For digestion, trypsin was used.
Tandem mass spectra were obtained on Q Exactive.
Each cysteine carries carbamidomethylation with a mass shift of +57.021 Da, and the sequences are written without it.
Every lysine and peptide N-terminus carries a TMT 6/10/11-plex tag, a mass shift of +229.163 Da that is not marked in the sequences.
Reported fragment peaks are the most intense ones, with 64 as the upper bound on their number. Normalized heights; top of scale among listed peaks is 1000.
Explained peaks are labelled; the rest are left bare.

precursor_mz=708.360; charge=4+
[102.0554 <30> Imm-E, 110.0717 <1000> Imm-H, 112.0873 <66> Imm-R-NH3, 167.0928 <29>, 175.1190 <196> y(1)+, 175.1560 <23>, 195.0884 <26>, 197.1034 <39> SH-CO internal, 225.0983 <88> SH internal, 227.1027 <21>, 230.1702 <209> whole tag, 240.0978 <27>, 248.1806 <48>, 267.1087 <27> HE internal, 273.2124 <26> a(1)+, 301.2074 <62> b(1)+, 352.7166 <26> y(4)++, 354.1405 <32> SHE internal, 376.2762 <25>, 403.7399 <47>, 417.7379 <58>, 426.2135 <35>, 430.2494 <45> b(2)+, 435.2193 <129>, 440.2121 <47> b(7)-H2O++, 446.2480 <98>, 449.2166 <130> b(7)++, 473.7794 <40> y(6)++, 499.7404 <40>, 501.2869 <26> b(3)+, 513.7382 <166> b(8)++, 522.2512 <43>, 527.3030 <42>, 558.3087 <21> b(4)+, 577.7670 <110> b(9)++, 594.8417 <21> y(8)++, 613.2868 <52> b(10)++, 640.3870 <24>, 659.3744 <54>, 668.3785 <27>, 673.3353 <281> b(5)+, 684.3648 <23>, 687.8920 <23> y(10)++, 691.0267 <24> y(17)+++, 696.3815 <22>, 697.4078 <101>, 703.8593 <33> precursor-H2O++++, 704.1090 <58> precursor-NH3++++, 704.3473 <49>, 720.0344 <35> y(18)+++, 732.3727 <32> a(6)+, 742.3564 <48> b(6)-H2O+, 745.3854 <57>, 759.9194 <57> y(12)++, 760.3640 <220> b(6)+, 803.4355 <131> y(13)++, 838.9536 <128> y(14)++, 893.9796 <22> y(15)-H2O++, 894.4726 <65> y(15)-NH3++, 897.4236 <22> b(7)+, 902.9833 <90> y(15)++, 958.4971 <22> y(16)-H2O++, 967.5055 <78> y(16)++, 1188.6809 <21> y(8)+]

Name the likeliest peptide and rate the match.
{"AEAGDSHEQASGSSVLELEKGDR": "very strong"}